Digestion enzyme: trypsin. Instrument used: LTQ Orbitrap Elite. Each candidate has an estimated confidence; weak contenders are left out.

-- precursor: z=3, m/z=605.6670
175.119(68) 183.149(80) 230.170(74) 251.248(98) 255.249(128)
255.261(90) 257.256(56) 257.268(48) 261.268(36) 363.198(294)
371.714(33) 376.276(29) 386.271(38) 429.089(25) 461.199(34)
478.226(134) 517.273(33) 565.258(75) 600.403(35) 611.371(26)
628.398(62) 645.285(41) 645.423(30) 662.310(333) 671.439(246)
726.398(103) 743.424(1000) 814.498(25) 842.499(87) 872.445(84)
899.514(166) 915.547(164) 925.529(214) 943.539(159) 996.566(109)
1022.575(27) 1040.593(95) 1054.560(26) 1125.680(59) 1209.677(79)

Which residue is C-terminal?
Arginine, R.

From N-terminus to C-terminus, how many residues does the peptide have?
Number of residues: 14.

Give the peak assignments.
y1 +R	175.119
y3 +ST	363.198
y4 +D	478.226
y5 +S	565.258
y6 +P	662.310
y8 +PI	872.445
b1 +(+229.16)-R	386.271
b3 +IE	628.398
b4 +D	743.424
b5 +V	842.499
b6 +T	943.539
b7 +P	1040.593
y4-17	461.199
y6-17	645.285
y10-18	1054.560
b3-17	611.371
b4-17	726.398
b6-18	925.529
b7-18	1022.575
a3	600.403
a5	814.498
a6	915.547
whole tag	230.170

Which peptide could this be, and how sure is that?
(+229.16)-RIEDVTPIPSDSTR
Estimated confidence: very high, 99%
Lower-ranked matches: none

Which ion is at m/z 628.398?
What appears at m/z 628.398 is b3, namely the first 3 residues (RIE), charge 1+.

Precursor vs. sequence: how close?
The theoretical m/z is 605.6652, which gives an error of +3.0 ppm.

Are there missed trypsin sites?
The sequence shows 1: after R1.